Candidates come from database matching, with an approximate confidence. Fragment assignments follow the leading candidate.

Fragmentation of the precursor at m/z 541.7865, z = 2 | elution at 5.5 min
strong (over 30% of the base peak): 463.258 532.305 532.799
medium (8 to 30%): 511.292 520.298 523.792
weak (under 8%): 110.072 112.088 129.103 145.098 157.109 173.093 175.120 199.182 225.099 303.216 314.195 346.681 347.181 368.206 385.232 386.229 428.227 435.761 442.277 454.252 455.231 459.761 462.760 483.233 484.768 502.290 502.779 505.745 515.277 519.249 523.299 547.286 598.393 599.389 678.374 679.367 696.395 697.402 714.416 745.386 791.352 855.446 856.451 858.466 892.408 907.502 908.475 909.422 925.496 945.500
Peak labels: {"175.12": "y1 +R", "303.22": "y2 +K", "547.29": "y4 +ED", "745.39": "y6 +PT", "858.47": "y7 +L", "945.50": "y8 +S", "225.10": "b2 +HS", "157.11": "y1-H2O", "110.07": "immonium H", "112.09": "immonium R-NH3"}
Best match: HSLPTEDKR (0.90)
Mods: none | Elemental formula: C45H75N15O16 | Calculated monoisotopic mass: 1081.5516 Da | Bonds covered: 6 of 8 | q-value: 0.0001 | Measured neutral mass: 1081.558 Da | Order not fixed by the main ion series: P4-T5, E6-D7

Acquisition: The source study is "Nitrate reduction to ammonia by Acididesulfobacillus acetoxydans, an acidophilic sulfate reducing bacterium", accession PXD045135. The sample was obtained from Acididesulfobacillus acetoxydans. Recorded for this sample: strain: DSM 29876; material: cells; medium: anoxic basal medium with glycerol and yeast extract; time: mid-exponential phase; treatment: sulfate as electron acceptor (20 mM sulfate). Protease used: trypsin. Instrument: Orbitrap Exploris 480, HCD.